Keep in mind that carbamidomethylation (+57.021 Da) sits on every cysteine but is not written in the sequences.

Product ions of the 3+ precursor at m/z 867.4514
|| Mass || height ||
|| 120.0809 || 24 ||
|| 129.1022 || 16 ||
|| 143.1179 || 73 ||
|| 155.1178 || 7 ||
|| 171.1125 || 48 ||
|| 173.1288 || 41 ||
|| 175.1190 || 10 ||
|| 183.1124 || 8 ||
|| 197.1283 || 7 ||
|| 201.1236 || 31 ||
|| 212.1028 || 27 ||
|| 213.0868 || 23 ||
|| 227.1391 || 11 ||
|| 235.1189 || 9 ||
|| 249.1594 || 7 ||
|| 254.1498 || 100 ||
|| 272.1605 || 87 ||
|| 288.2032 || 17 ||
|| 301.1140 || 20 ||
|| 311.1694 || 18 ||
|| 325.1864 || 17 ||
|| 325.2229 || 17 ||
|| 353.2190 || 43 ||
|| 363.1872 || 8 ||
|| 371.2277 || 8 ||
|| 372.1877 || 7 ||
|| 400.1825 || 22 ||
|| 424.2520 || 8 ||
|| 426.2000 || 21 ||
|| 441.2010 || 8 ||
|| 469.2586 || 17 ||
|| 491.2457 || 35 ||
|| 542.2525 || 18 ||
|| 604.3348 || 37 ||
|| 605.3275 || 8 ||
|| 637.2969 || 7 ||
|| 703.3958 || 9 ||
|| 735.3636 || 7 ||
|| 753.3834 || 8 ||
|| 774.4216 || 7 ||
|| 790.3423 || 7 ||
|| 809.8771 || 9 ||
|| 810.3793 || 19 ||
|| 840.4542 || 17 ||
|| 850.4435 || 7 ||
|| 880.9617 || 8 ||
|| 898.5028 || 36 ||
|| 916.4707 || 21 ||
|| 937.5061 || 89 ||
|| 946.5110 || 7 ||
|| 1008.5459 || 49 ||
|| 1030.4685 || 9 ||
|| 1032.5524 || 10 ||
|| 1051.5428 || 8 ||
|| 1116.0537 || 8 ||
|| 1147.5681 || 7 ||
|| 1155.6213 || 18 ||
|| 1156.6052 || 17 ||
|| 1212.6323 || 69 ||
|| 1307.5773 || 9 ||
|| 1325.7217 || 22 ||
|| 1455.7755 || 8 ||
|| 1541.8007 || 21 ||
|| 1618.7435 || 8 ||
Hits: {"GITVADNVAAFSELGFAPHVIGATDK": "99%"}
Molecular formula: C117H182N30O37 | Theoretical neutral mass: 2599.3282 Da | Precursor error: +1.6 ppm | Backbone bonds with an ion: 14 of 25 | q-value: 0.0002 | Protein: Pre-mycofactocin synthase (mftD, P9WND7) | Neutral mass: 2599.332 Da | Residues whose order the peaks leave open: G1-I2, A5-F11, S12-E13, G22-A23, T24-K26
Fragment matches: 120.0809 imm(F), 129.1022 y1-H2O, 143.1179 a2, 171.1125 b2, 173.1288 int(TV-CO), 183.1124 int(TV-H2O), 201.1236 int(TV), 235.1189 int(PH), 254.1498 b3-H2O, 272.1605 b3, 301.1140 int(ADN), 353.2190 b4-H2O, 363.1872 y3, 371.2277 b4, 400.1825 int(VADN), 424.2520 b5-H2O, 469.2586 y9++, 491.2457 y5, 604.3348 y6, 703.3958 y7, 753.3834 b8-NH3, 840.4542 y8, 937.5061 y9, 1008.5459 y10, 1155.6213 y11, 1156.6052 y11 13C, 1212.6323 y12, 1325.7217 y13, 1541.8007 y15

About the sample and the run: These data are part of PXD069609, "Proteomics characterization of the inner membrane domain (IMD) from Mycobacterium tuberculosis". Biological source: Mycobacterium tuberculosis TBR27. Conditions of this sample: material: inner membrane domain fraction; medium: Middlebrook 7H9 with OADC. The protein sample was treated with trypsin for digestion. Run on Q Exactive.